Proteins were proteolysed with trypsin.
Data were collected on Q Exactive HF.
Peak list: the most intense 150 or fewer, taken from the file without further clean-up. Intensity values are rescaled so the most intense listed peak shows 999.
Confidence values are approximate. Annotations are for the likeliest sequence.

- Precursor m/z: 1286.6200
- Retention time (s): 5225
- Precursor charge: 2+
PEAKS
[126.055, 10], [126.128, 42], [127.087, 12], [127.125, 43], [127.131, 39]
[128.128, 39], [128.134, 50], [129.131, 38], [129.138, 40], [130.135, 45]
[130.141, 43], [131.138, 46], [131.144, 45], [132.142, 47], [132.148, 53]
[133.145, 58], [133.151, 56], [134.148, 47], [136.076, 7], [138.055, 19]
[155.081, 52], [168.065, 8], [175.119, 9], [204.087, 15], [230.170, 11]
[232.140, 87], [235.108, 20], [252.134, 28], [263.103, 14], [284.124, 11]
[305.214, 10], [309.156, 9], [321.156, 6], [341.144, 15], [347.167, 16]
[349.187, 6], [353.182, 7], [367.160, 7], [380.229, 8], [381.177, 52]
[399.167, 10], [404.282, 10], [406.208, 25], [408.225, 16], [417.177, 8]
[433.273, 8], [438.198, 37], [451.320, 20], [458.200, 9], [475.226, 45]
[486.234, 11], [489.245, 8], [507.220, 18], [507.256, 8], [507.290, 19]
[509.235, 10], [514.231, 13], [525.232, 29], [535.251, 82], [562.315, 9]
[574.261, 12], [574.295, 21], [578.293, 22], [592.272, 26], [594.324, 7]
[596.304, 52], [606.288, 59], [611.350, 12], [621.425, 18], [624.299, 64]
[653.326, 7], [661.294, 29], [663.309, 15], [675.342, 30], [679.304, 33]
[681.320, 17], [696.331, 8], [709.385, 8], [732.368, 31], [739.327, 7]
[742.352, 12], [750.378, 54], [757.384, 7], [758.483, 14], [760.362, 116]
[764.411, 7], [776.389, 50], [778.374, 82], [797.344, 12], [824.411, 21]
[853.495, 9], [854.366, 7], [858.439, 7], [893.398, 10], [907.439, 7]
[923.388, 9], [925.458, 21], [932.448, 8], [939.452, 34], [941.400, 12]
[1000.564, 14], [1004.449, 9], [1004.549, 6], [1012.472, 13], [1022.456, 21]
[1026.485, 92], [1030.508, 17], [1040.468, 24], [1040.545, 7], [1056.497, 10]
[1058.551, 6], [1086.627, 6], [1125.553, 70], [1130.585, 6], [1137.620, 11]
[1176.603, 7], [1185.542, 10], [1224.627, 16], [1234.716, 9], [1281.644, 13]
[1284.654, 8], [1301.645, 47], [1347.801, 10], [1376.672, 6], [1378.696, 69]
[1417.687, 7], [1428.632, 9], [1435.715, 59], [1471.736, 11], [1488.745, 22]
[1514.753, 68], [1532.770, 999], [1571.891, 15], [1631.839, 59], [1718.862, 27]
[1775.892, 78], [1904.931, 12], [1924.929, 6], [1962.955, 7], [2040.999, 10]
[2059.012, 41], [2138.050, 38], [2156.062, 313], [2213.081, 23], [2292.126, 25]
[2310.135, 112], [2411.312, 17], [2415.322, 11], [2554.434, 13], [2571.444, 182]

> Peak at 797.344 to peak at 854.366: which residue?
A residue mass of 57.021, that of glycine (G), matches the observed gap of 57.022.

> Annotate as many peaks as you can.
1532.770,y(15)
2156.062,y(22)
2310.135,y(24)
1026.485,y(9)
232.140,y(2)
535.251,internal PGPPGE
1775.892,y(18)
1125.553,y(10)
1378.696,y(13)
1514.753,y(15)-H2O
1435.715,y(14)
1631.839,y(16)
133.145,reporter ion
133.151,reporter ion
132.148,reporter ion
155.081,internal PG
381.177,internal PPGE
128.134,reporter ion
776.389,y(7)
132.142,reporter ion
134.148,reporter ion
131.138,reporter ion
130.135,reporter ion
131.144,reporter ion
475.226,y(4)
130.141,reporter ion
127.125,reporter ion
126.128,reporter ion
2059.012,y(21)
129.138,reporter ion
127.131,reporter ion
128.128,reporter ion
129.131,reporter ion
2138.050,y(22)-H2O
438.198,internal PPGEG
939.452,y(8)
675.342,y(6)
525.232,internal PPGEGS
252.134,internal PGP
1718.862,y(17)
2292.126,y(24)-H2O
406.208,internal PGPPG
1040.468,b(11)
2213.081,y(23)
1022.456,b(11)-H2O
574.295,y(5)
235.108,a(2)
507.290,internal PGPGVV
408.225,internal PGPGV
1224.627,y(11)
347.167,y(3)
341.144,internal PGEG
263.103,b(2)
1281.644,y(12)
1012.472,a(11)
514.231,b(5)
797.344,b(8)
127.087,internal PG-CO
1904.931,y(19)
941.400,b(10)
486.234,a(5)
284.124,internal PGE
399.167,b(4)-H2O
2040.999,y(21)-H2O
458.200,y(4)-NH3
923.388,b(10)-H2O
175.119,y(1)
309.156,internal GPPG
417.177,b(4)
854.366,b(9)
136.076,immonium Y
349.187,internal PGPP

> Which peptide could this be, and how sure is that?
1. DFPGPPGEGSVPGPGVVSYTTVQDGR - 0.99

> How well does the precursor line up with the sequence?
The calculated value is m/z 1286.6193, and the resulting error is +0.5 ppm.